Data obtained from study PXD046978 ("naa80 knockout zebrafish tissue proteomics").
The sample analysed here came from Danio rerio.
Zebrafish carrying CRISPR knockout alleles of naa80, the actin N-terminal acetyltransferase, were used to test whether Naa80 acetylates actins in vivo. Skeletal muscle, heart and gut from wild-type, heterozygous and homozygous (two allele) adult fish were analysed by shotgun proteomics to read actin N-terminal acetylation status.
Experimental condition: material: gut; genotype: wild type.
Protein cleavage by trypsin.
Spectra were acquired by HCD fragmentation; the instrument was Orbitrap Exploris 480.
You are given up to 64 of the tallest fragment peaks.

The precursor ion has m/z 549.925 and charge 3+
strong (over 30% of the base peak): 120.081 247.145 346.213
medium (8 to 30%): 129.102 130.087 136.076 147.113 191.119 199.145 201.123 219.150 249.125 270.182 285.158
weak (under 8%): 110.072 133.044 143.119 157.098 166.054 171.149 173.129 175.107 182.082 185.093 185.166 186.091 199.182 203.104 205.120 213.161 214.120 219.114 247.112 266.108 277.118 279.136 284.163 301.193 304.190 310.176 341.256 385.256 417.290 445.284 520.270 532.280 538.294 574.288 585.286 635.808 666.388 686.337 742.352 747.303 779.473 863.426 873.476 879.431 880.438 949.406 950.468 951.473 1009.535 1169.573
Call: FETTC[Carbamidomethyl]DDIKDIYK (confidence 0.99)
Bond coverage: 9 of 12 | Protein's organism: Danio rerio
Matched peaks:
147.113  y1
310.176  y2
538.294  y4
666.388  y5
779.473  y6
1009.535  y8
1169.573  y9
585.286  y9(2+)
635.808  y10(2+)
686.337  y11(2+)
277.118  b2
129.102  y1-18
130.087  y1-17
520.270  y4-18
742.352  y12-17(2+)
249.125  a2
120.081  imm(F)
133.044  imm(C(cam))
136.076  imm(Y)